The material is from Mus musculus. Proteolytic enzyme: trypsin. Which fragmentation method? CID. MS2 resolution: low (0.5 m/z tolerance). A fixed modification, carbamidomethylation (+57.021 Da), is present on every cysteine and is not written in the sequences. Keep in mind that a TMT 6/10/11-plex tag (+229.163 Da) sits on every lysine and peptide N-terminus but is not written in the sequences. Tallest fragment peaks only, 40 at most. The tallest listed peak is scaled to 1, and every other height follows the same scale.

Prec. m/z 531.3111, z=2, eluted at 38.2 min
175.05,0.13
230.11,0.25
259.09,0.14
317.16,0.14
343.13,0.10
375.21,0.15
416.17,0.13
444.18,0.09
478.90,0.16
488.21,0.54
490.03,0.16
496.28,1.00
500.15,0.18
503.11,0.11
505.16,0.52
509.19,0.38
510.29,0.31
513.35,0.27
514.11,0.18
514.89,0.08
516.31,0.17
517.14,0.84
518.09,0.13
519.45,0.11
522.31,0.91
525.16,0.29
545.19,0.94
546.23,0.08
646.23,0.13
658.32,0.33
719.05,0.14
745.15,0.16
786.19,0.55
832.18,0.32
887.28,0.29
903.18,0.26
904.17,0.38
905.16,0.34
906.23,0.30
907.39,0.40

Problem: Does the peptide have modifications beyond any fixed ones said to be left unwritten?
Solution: No reportable modification.

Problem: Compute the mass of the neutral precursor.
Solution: 1060.608 Da, obtained as 2 × (m/z − 1.00728).

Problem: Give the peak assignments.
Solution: y_1 +R at 175.05 | y_4 +LQT at 517.14 | y_5 +E at 646.23 | y_6 +V at 745.15 | b_1 +S at 317.16 | b_2 +V at 416.17 | b_3 +E at 545.19 | b_4 +L at 658.32 | b_5 +Q at 786.19 | b_6 +T at 887.28 | y_4-NH3 at 500.15 | y_4++ or y_2-NH3 at 259.09 | precursor-H2O++ at 522.31 | y_4 13C at 518.09 | b_3 13C at 546.23

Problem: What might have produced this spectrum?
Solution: SVELQTR (prob. 98%)

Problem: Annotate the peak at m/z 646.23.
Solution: What appears at m/z 646.23 is y_5, namely the last 5 residues (ELQTR), charge 1+.

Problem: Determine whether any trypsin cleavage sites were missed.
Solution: Zero missed sites.